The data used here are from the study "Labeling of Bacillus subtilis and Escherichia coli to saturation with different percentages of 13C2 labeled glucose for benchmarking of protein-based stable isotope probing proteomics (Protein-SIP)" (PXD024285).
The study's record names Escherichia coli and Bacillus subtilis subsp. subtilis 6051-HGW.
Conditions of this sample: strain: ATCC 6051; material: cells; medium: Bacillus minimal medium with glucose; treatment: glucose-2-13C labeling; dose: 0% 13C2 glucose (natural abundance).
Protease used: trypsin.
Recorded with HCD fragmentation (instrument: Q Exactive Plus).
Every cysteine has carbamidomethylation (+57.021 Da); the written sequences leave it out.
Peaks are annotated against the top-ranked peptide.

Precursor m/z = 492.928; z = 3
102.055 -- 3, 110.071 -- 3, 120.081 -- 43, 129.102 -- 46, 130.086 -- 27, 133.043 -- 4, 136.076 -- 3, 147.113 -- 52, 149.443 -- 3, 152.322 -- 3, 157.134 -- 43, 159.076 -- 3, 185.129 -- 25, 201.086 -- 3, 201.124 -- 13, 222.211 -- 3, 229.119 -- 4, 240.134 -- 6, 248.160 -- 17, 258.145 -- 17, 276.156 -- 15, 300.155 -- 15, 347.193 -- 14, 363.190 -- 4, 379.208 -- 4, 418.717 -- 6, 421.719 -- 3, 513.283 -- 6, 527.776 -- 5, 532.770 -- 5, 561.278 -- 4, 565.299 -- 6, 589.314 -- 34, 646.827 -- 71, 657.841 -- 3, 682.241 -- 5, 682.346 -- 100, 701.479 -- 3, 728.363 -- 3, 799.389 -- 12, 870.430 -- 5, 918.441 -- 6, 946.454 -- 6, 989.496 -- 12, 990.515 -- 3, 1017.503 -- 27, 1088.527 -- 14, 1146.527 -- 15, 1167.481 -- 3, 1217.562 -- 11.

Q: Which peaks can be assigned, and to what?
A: 102.055 [imm E]; 120.081 [imm F]; 129.102 [y1-18]; 130.086 [y1-17]; 147.113 [y1]; 157.134 [a2]; 185.129 [b2]; 201.086 [int AE]; 201.124 [int DL-28]; 229.119 [int DL]; 258.145 [y2-18]; 276.156 [y2]; 300.155 [b3]; 347.193 [y3]; 418.717 [y7^2+]; 532.770 [y9^2+]; 565.299 [y5]; 589.314 [y10^2+]; 646.827 [y11^2+]; 682.346 [y12^2+]

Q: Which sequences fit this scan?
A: IADLLDRDAFAEK
Conf.: 0.99

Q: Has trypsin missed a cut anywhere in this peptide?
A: 1 in total, after R7.

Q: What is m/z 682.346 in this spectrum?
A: At m/z 682.346 the ion is y12^2+, which denotes the last 12 residues (ADLLDRDAFAEK), charge 2+.